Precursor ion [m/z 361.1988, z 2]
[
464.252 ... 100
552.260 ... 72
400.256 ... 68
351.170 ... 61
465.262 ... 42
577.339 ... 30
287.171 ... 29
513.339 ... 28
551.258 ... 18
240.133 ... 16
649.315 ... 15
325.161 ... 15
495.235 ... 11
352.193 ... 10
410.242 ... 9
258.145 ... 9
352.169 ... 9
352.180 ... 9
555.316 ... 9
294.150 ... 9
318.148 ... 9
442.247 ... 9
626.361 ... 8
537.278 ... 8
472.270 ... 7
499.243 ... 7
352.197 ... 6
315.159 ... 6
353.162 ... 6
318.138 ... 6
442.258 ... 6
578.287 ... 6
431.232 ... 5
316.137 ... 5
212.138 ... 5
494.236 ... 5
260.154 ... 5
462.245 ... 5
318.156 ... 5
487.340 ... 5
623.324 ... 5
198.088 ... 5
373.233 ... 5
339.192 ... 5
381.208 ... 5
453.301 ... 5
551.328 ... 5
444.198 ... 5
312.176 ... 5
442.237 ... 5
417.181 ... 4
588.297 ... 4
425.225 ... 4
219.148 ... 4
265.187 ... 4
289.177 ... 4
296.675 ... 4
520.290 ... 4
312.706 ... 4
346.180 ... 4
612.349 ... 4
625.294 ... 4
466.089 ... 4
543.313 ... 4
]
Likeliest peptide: GSIIGM(ox)K
Match probability: 95%
PTMs: oxidation on M6
Monoisotopic mass: 720.3840 Da
Precursor mass error: -1.3 ppm
Bond coverage: 4 of 6
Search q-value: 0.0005
Precursor neutral mass: 720.383 Da
Labelled peaks: b3-H2O at 240.13; b3 at 258.15; y3-CH4SO at 287.17; y5²⁺ at 289.18; y2 at 294.15; internal IGM(ox) at 318.15; y3 at 351.17; precursor-H2O²⁺ at 352.19; y4-CH4SO at 400.26; b5-H2O at 410.24; internal IIGM(ox) at 431.23; y4 at 464.25; y5-CH4SO at 513.34; y5 at 577.34

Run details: Biological source: Phocaeicola dorei CL02T00C15. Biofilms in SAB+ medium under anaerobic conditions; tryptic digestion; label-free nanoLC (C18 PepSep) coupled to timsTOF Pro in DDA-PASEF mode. Recorded for this sample: strain: CL02T00C15; medium: SAB+ broth. Enzymatic digestion was performed using trypsin. Instrument of acquisition: timsTOF Pro.